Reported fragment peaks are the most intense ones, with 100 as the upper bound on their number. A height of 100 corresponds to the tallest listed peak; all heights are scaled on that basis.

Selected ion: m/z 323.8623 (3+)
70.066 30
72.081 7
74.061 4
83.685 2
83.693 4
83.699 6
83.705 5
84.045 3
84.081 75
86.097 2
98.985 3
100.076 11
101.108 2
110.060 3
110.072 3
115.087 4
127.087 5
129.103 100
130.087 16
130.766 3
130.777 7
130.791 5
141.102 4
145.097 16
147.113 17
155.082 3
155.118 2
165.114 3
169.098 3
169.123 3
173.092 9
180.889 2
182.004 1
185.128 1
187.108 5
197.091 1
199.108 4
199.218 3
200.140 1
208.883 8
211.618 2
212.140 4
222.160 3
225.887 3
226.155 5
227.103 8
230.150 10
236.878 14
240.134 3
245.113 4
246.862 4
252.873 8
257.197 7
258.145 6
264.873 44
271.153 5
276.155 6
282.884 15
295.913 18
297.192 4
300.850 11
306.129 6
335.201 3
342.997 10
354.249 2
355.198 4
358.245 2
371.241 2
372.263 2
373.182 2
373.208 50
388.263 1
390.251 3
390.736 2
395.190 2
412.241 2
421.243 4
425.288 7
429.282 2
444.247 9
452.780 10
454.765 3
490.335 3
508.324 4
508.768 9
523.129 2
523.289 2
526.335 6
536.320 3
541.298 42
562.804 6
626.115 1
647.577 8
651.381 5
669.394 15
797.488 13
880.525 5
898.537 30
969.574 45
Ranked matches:
* ATKKPAPEK	99%
Modified residues: none | Explained intensity: 62% | Bonds covered: 8 of 8 | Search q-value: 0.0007 | Protein match: Large ribosomal subunit protein uL4 (RPL4, P36578) | Position in protein: 403-411 | Organism: Homo sapiens | Order taken from the database: none
Assignments: 70.066 is Imm-P, 74.061 is y1^2, 84.045 is Imm-E-H2O, 84.081 is Imm-K-NH3, 101.108 is Imm-K, 129.103 is y1-H2O, 130.087 is y1-NH3, 145.097 is a2, 147.113 is y1, 155.082 is b2-H2O, 173.092 is b2, 187.108 is y3^2, 258.145 is y2-H2O, 271.153 is y5^2, 276.155 is y2, 297.192 is internal-KPA, 335.201 is y6^2, 354.249 is internal-KKP, 355.198 is y3-H2O, 358.245 is internal-TKK, 373.208 is y3, 390.736 is y7-NH3^2, 395.190 is internal-PAPE, 412.241 is b8^2, 425.288 is internal-KKPA, 429.282 is b4, 444.247 is y4, 508.324 is b5-H2O, 523.289 is y5-H2O, 526.335 is b5, 541.298 is y5, 651.381 is y6-H2O, 669.394 is y6, 797.488 is y7, 880.525 is y8-H2O, 898.537 is y8, 969.574 is p

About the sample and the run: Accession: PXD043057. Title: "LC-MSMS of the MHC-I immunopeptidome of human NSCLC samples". Taxonomy: Homo sapiens. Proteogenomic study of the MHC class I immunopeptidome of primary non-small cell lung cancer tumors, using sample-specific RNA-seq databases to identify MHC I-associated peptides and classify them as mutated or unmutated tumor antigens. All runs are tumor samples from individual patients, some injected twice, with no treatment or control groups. No digest: the peptides were measured without adding a protease. The data come from orbitrap.